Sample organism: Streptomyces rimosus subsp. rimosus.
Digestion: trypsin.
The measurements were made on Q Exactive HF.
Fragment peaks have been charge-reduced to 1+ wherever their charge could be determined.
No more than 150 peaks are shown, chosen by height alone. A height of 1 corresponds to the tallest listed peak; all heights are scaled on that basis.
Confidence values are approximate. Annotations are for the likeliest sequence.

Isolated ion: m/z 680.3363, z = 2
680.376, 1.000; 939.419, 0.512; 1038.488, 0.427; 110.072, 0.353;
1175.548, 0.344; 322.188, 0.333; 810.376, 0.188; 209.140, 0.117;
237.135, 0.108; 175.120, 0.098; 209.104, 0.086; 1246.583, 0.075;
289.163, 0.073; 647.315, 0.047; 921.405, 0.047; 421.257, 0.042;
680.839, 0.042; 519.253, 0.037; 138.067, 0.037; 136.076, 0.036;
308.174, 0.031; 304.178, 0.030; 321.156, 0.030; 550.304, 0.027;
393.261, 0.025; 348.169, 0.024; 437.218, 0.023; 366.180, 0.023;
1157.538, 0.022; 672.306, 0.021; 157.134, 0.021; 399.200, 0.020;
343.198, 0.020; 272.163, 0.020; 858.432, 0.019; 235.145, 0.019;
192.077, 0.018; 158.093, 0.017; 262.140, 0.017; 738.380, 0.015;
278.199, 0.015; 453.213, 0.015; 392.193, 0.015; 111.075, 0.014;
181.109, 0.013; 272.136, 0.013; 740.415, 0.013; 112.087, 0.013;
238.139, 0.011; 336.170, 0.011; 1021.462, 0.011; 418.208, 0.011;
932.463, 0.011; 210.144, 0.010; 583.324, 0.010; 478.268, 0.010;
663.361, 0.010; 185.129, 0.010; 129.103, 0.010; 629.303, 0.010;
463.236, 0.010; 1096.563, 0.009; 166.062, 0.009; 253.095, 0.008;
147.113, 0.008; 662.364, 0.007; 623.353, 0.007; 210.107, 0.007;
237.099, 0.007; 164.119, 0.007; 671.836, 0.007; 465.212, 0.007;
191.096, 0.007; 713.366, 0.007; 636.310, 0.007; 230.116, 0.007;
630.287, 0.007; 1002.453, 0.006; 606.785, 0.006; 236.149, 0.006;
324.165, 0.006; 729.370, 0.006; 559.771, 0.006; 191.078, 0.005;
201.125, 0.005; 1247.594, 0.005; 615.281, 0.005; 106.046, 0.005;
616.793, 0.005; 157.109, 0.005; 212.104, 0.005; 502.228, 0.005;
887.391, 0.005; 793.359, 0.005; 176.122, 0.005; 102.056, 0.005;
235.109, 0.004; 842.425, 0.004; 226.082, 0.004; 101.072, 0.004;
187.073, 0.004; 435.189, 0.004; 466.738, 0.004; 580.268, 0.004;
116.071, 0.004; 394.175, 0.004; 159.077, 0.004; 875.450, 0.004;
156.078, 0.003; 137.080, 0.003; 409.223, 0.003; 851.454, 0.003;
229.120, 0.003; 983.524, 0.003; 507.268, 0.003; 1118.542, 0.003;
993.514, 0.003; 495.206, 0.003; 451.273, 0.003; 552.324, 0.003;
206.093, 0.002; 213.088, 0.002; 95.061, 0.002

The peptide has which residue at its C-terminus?
Arginine (R).

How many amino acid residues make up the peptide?
11 amino acid residues.

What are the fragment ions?
939.419 [y7] | 1038.488 [y8] | 110.072 [immonium H] | 1175.548 [y9] | 322.188 [b3] | 810.376 [y6] | 209.140 [HV-CO internal] | 237.135 [HV internal] | 175.120 [y1] | 209.104 [AH internal] | 1246.583 [y10] | 289.163 [y2] | 647.315 [y5] | 921.405 [y7-H2O] | 421.257 [b4] | 519.253 [y4] | 136.076 [immonium Y] | 308.174 [AHV internal] | 304.178 [b3-H2O] | 550.304 [b5] | 393.261 [a4] | 348.169 [HVE-H2O internal] | 437.218 [AHVE internal] | 366.180 [HVE internal] | 1157.538 [y9-H2O] | 157.134 [a2] | 158.093 [y1-NH3] | 111.075 [immonium H iso1] | 181.109 [AH-CO internal] | 272.136 [y2-NH3] | 112.087 [immonium R-NH3] | 238.139 [HV internal iso1] | 1021.462 [y8-NH3] | 418.208 [y3] | 210.144 [HV-CO internal iso1] | 185.129 [b2] | 629.303 [y5-H2O] | 210.107 [AH internal iso1] | 713.366 [b6] | 230.116 [QT internal] | 630.287 [y5-NH3] | 201.125 [VE-CO internal] | 1247.594 [y10 iso1] | 615.281 [y10-NH3²⁺] | 157.109 [y1-H2O] | 212.104 [QT-H2O internal] | 502.228 [y4-NH3] | 176.122 [y1 iso1] | 102.056 [immonium E] | 101.072 [immonium Q] | 137.080 [immonium Y iso1] | 229.120 [VE internal]

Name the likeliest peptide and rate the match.
IAHVEYQTENR
Confidence in the match: very strong, 99%
Lower-ranked matches: none